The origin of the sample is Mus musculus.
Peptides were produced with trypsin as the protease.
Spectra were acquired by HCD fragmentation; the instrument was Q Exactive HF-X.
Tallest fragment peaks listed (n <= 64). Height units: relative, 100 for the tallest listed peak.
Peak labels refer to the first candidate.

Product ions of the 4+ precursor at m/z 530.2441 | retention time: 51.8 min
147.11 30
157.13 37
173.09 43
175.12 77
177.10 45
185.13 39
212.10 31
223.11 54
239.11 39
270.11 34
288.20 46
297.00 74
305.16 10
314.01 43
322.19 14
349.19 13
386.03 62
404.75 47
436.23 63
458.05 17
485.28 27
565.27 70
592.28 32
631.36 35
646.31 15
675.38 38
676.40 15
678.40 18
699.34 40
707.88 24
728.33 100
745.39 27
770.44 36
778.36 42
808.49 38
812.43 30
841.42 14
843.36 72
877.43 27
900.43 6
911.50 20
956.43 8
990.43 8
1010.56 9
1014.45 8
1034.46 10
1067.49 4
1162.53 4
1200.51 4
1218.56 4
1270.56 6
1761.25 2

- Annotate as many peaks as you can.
  175.12 = y1; 322.19 = y2; 436.23 = y3; 565.27 = y4; 728.33 = y5; 843.36 = y6; 1270.56 = y10; 173.09 = b2; 1034.46 = b11; 305.16 = y2-NH3; 1067.49 = y8-NH3; 212.10 = b3-H2O

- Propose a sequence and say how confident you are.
  1. ATGFDGGNKADQLDYENFR - 0.99

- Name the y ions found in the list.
  y1, y2, y3, y4, y5, y6 and y10.

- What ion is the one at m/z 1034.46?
  m/z 1034.46 is due to b11, that is, the first 11 residues (ATGFDGGNKAD), charge 1+.

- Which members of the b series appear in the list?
  b2 and b11.